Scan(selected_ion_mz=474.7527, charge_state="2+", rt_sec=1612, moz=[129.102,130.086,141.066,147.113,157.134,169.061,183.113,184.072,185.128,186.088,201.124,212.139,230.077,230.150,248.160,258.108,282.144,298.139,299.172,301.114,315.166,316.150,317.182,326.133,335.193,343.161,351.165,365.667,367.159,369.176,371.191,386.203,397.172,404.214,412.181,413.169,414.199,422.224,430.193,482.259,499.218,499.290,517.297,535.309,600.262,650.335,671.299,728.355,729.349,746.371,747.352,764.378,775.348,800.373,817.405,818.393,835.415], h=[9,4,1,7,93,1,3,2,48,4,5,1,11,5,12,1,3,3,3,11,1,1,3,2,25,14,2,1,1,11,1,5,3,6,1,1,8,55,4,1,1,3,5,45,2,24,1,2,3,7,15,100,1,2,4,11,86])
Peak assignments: 147.113 = y1 | 248.160 = y2 | 335.193 = y3 | 422.224 = y4 | 535.309 = y5 | 650.335 = y6 | 764.378 = y7 | 835.415 = y8 | 185.128 = b2 | 299.172 = b3 | 414.199 = b4 | 129.102 = y1-H2O | 130.086 = y1-NH3 | 230.150 = y2-H2O | 317.182 = y3-H2O | 404.214 = y4-H2O | 517.297 = y5-H2O | 746.371 = y7-H2O | 747.352 = y7-NH3 | 817.405 = y8-H2O | 818.393 = y8-NH3 | 282.144 = b3-NH3 | 397.172 = b4-NH3 | 157.134 = a2 | 386.203 = a4 | 183.113 = IS-H2O internal | 186.088 = AN internal | 201.124 = IS internal | 230.077 = ND internal | 298.139 = DIS-H2O internal | 301.114 = AND internal | 316.150 = DIS internal | 343.161 = NDI internal | 430.193 = NDIS internal
Call: IANDISSTK - high
Mods: none; Elemental formula: C39H69N11O16; Precursor mass error: -1.6 ppm; Share of listed intensity explained: 93%; Cleavages seen: 8 of 8; Precursor neutral mass: 947.491 Da; Stretches of unproven order: none

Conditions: Species sampled: Homo sapiens. Ions fragmented via HCD.